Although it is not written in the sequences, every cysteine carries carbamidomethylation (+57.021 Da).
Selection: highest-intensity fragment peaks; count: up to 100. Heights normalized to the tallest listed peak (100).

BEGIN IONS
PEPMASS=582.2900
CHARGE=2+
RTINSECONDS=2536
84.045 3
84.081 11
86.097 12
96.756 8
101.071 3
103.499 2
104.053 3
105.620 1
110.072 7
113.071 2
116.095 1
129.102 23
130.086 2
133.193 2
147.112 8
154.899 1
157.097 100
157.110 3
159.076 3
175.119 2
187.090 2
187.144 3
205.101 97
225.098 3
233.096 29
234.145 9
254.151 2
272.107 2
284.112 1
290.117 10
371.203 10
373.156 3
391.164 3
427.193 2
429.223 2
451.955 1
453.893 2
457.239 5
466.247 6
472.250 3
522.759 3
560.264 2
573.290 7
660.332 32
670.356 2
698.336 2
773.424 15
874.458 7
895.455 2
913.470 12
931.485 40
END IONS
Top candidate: TMGTLSTTHSK
Conf.: almost certain
Alternatives: -
Calculated mass: 1162.5652 Da; Precursor mass error: +0.2 ppm; Share of listed intensity explained: 70%; Cleavages seen: 8 of 10; Order taken from the database: T1-M2, S6-T7
Peak assignments: a2 (205.101), y9 (931.485), y6 (660.332), b2 (233.096), y1-H2O (129.102), y7 (773.424), Imm-L/I (86.097), y9-H2O (913.470), Imm-K-NH3 (84.081), y3 (371.203), b3 (290.117), y2 (234.145), y1 (147.112), y8 (874.458), Imm-H (110.072), y9²⁺ (466.247), y9-H2O²⁺ (457.239), b4 (391.164), Imm-M (104.053), b4-H2O (373.156), y4 (472.250), y10-H2O²⁺ (522.759), internal HS (225.098), internal GT (159.076), b3-H2O (272.107), y1-NH3 (130.086), y8-NH3²⁺ (429.223), internal STTH (427.193)

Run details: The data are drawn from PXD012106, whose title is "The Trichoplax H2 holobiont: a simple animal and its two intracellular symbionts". The sample under study is from Trichoplax sp. H2. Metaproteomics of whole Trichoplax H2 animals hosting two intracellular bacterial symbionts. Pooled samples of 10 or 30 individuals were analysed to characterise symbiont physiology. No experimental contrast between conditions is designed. Protease used: trypsin. Fragment spectra were generated by HCD and measured on Q Exactive.